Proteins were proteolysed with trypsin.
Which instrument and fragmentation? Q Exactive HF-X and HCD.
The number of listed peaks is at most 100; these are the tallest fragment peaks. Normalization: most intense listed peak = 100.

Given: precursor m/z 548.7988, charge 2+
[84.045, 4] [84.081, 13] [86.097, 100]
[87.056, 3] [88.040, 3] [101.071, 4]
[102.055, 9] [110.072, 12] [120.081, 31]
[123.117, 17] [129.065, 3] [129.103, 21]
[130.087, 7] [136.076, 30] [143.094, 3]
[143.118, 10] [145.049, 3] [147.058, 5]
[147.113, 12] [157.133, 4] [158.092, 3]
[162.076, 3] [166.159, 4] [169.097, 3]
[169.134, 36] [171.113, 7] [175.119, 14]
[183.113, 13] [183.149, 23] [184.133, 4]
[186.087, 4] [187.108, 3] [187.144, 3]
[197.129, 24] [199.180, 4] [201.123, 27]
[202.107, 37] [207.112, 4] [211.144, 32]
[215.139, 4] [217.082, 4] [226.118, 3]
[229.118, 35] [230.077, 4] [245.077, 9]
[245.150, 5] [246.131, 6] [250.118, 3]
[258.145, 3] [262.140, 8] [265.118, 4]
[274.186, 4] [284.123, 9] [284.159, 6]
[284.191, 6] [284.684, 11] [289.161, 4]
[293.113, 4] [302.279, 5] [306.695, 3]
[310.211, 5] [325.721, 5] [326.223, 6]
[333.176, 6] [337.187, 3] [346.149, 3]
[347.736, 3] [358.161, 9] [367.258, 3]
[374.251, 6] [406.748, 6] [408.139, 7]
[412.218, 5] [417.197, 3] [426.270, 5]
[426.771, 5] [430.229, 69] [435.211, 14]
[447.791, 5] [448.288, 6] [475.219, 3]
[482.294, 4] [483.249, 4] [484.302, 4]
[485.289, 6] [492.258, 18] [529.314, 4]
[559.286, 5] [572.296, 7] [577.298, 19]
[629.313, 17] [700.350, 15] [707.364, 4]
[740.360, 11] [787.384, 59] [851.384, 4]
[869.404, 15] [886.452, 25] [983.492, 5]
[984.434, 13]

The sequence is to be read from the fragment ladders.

The precursor's neutral mass is 1095.583 Da, given m/z 548.7988 and charge 2+.

From the C-terminus, the y series, with water plus one proton (19.018) as its origin:
y1 175.119: +156.101 = R
y? 572.296: +397.177 = a stretch of undetermined residues
y? 629.313: +57.017 = G
y? 700.350: +71.037 = A
y? 787.384: +87.034 = S
y? 886.452: +99.068 = V
y? 983.492: +97.040 = P
Last y -> MH+ (whole peptide): 113.10 = L/I

b ions: N-terminus first, starting mass one proton (1.007):
b2 211.144: +210.137 = a gap that could be L/I + P
b3 310.211: +99.067 = V

Sequence with mass gaps: LPVSAG[397.177 Da]R. L stands for leucine or isoleucine, which have the same mass.

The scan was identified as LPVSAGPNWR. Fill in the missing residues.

397.177 Da is PNW, whose residues add up to 397.175.
Total: 1095.583 Da calculated, 1095.583 Da from the precursor.

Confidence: 99%
Assigned peaks:
86.097,imm(L/I)
87.056,imm(N)
158.092,y1-NH3
175.119,y1
183.149,a2
211.144,b2
226.118,int AGP
258.145,int VSA
284.159,int PVS
310.211,b3
412.218,int PVSAG
435.211,y8-NH3^2
483.249,y9-H2O^2
492.258,y9^2
572.296,y4
629.313,y5
700.350,y6
787.384,y7
886.452,y8
983.492,y9
Apparently also in the isolation window: LDEYFPADK [z=2] - y1 147.113, b2 229.118, y2 262.140, y3 333.176, b3 358.161, y4 430.229, y5 577.298, y6 740.360, y7 869.404, y8 984.434